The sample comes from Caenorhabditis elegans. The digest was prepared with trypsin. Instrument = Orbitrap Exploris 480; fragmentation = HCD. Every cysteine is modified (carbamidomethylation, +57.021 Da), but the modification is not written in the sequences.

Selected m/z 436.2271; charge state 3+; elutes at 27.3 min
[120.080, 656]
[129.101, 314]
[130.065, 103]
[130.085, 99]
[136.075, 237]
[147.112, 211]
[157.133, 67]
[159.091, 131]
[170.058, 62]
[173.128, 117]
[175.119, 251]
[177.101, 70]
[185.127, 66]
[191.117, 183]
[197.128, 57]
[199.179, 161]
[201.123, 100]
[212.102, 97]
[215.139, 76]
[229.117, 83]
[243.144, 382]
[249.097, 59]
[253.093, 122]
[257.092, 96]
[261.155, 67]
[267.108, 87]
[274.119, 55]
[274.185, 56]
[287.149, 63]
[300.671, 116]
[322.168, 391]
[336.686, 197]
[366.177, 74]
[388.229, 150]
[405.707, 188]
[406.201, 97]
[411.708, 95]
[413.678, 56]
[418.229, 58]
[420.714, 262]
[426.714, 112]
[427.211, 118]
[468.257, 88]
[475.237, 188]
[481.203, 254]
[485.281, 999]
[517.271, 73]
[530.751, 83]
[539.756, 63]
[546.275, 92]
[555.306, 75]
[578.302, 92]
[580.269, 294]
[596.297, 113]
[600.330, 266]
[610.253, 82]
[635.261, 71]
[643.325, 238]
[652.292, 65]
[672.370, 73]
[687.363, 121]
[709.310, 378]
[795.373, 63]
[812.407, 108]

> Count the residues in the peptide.
Residues: 11.

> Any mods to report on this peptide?
No, none to report.

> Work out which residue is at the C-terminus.
R (arginine).

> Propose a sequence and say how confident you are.
* VEHDVELPNVR: fairly confident, 90%

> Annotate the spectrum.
[(175.119, "y1"), (201.123, "a2"), (229.117, "b2"), (243.144, "y4²⁺"), (274.185, "y2"), (366.177, "b3"), (388.229, "y3"), (411.708, "b7²⁺"), (468.257, "y4-NH3"), (481.203, "b4"), (485.281, "y4"), (580.269, "b5"), (709.310, "b6")]

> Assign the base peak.
The peak at m/z 485.281 belongs to y4, i.e. the last 4 residues (PNVR), charge 1+.